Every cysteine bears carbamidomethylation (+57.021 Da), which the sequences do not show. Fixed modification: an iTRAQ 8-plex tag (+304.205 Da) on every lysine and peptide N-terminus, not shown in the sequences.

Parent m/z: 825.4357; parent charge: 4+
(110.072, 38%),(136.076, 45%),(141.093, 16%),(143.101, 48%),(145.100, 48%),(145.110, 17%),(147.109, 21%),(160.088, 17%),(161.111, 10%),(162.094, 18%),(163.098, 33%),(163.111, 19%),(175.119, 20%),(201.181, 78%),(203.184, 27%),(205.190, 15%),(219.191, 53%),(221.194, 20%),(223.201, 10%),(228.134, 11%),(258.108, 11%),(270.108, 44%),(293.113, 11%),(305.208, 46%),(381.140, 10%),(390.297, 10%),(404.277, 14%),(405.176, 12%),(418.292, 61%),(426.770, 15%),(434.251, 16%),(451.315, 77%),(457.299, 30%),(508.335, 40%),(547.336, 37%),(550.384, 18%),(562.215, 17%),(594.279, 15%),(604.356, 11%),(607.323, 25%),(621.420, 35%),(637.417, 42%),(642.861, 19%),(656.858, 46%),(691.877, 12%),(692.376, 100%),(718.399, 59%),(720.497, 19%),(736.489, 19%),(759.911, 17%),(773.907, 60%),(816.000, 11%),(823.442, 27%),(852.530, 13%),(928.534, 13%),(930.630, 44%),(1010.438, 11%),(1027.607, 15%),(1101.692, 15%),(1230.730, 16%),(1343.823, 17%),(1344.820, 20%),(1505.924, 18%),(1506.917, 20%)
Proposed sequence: KDGSCGVAYVVQEPGDYEVSVK
Assignment confidence: probable
Runners-up: none found
Calculated mass: 3297.7319 Da | Intensity explained: 32% | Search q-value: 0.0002 | Source protein: Filamin-A (FLNA, P21333) | Protein's organism: Homo sapiens | Residues whose order the peaks leave open: K1-D2, G3-G6, V11-E18
Peak annotations:
(110.072, 38%) [?],(136.076, 45%) [imm Y],(141.093, 16%) [?],(143.101, 48%) [?],(145.100, 48%) [?],(145.110, 17%) [?],(147.109, 21%) [?],(160.088, 17%) [?],(161.111, 10%) [?],(162.094, 18%) [?],(163.098, 33%) [?],(163.111, 19%) [?],(175.119, 20%) [?],(201.181, 78%) [?],(203.184, 27%) [?],(205.190, 15%) [?],(219.191, 53%) [?],(221.194, 20%) [?],(223.201, 10%) [?],(228.134, 11%) [int(GVA)],(258.108, 11%) [?],(270.108, 44%) [int(PGD)],(293.113, 11%) [?],(305.208, 46%) [?],(381.140, 10%) [?],(390.297, 10%) [?],(404.277, 14%) [?],(405.176, 12%) [?],(418.292, 61%) [?],(426.770, 15%) [b2++],(434.251, 16%) [?],(451.315, 77%) [y1],(457.299, 30%) [?],(508.335, 40%) [?],(547.336, 37%) [?],(550.384, 18%) [y2],(562.215, 17%) [int(PGDYE)],(594.279, 15%) [?],(604.356, 11%) [?],(607.323, 25%) [b6++],(621.420, 35%) [?],(637.417, 42%) [y3],(642.861, 19%) [?],(656.858, 46%) [b7++],(691.877, 12%) [?],(692.376, 100%) [b8++],(718.399, 59%) [?],(720.497, 19%) [?],(736.489, 19%) [y4],(759.911, 17%) [?],(773.907, 60%) [b9++],(816.000, 11%) [?],(823.442, 27%) [b10++],(852.530, 13%) [b2],(928.534, 13%) [?],(930.630, 44%) [?],(1010.438, 11%) [?],(1027.607, 15%) [?],(1101.692, 15%) [?],(1230.730, 16%) [?],(1343.823, 17%) [?],(1344.820, 20%) [?],(1505.924, 18%) [?],(1506.917, 20%) [?]
Another precursor seems to contribute: LEGNPIVLGK, 2+, precursor 824.51. Ions: y2 (508.335), b2 (547.336), b3 (604.356), y3 (621.420), b4 (718.399), b6 (928.534), y6 (930.630), b7 (1027.607), y8 (1101.692), y9 (1230.730)

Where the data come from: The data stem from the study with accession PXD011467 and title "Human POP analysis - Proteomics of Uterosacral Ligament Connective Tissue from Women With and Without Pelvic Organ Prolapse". Taxon: Homo sapiens. Experimental condition: material: uterosacral ligament connective tissue. Protease used: trypsin. MS used: Q Exactive.